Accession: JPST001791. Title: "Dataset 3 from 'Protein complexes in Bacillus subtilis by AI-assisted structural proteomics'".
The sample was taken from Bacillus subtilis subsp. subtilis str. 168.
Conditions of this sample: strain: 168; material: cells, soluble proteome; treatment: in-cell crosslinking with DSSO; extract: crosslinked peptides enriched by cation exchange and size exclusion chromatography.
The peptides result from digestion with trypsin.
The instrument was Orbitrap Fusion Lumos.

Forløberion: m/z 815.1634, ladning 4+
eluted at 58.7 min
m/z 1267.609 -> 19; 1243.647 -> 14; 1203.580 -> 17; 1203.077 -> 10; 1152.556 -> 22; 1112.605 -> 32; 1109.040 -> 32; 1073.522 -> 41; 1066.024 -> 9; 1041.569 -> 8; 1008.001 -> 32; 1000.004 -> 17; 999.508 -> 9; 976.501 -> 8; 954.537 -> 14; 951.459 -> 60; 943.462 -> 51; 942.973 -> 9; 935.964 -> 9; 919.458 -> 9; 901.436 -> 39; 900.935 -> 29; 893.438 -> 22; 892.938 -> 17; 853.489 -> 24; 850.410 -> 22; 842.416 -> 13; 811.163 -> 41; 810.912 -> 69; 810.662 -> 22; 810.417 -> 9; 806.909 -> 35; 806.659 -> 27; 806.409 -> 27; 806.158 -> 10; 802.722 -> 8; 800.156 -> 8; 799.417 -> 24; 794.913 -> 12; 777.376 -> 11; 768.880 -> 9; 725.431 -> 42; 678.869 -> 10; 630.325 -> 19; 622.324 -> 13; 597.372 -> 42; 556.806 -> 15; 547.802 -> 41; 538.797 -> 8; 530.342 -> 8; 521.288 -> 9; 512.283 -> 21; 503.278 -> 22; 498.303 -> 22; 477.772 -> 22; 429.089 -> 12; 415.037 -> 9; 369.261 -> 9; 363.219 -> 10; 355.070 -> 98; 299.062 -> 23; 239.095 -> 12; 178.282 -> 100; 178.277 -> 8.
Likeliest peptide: RLVEVQQTSAMLTTFNEVDM(+15.99)TAVM(+15.99)NLRK (confidence 0.85)
Modified residues: oxidation on M20 and oxidation on M24
Monoisotopic mass: 3256.6254 Da
Precursor mass error: -0.3 ppm
Matched intensity: 54%
Cleavages seen: 13 of 27
Organism: Bacillus subtilis
Assignments: {"b6^2": 363.219, "b3": 369.261, "b8^2": 477.772, "b4": 498.303, "b9-H2O^2": 512.283, "b9^2": 521.288, "y4": 530.342, "b10-H2O^2": 547.802, "b10^2": 556.806, "b5": 597.372, "b11^2": 622.324, "b12^2": 678.869, "b6": 725.431, "p-H2O^4": 810.662, "p-NH3^4": 810.912, "p-NH3^4 13C": 811.163, "y14^2": 850.410, "b7": 853.489, "y15^2": 900.935, "y15^2 13C": 901.436, "y16-CH4SO^2": 919.458, "y16^2": 951.459, "b8": 954.537, "y17^2": 1008.001, "b9": 1041.569, "y18^2": 1073.522, "y19^2": 1109.040, "b10": 1112.605, "y20^2": 1152.556, "y21^2": 1203.077, "y21^2 13C": 1203.580, "b11": 1243.647}